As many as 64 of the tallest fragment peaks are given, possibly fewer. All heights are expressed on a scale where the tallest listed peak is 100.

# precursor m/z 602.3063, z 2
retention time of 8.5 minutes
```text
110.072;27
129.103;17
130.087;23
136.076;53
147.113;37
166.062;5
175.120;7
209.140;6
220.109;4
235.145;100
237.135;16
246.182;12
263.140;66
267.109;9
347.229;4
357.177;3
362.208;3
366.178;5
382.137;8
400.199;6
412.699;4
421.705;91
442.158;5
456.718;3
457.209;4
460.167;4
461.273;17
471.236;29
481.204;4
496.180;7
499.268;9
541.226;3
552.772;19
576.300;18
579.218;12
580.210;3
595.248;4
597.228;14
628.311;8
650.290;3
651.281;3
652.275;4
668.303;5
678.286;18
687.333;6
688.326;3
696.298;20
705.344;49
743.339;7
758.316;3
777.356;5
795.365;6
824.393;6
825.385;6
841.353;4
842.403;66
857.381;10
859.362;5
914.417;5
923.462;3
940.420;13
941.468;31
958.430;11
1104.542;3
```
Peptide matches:
1) VYVHEDNTVK [99%]
Modified residues: none; Calculated mass: 1202.5932 Da; Precursor error: +4.1 ppm; Share of listed intensity explained: 84%; Precursor neutral mass: 1202.598 Da; Order not shown by the fragments: none
Explained peaks: imm H = 110.072, y1-H2O = 129.103, y1-NH3 = 130.087, imm Y = 136.076, y1 = 147.113, int. VH-CO = 209.140, a2 = 235.145, int. VH = 237.135, y2 = 246.182, b2 = 263.140, int. HE = 267.109, y3 = 347.229, b3 = 362.208, int. VHE = 366.178, int. HED = 382.137, int. YVH = 400.199, y7-H2O++ = 412.699, y7++ = 421.705, int. EDNT = 460.167, y4 = 461.273, y8++ = 471.236, int. VHED = 481.204, int. HEDN = 496.180, b4 = 499.268, y9++ = 552.772, y5 = 576.300, b5 = 628.311, y6-H2O = 687.333, y6 = 705.344, b6 = 743.339, y7-H2O = 824.393, y7 = 842.403, b7 = 857.381, y8-H2O = 923.462, b8-H2O = 940.420, y8 = 941.468, b8 = 958.430, y9 = 1104.542

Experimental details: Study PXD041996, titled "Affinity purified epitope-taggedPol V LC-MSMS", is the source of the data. Taxonomy: Arabidopsis thaliana. Proteins were cut into peptides with trypsin. The mass spectrometer used was Q Exactive, with HCD as the fragmentation method.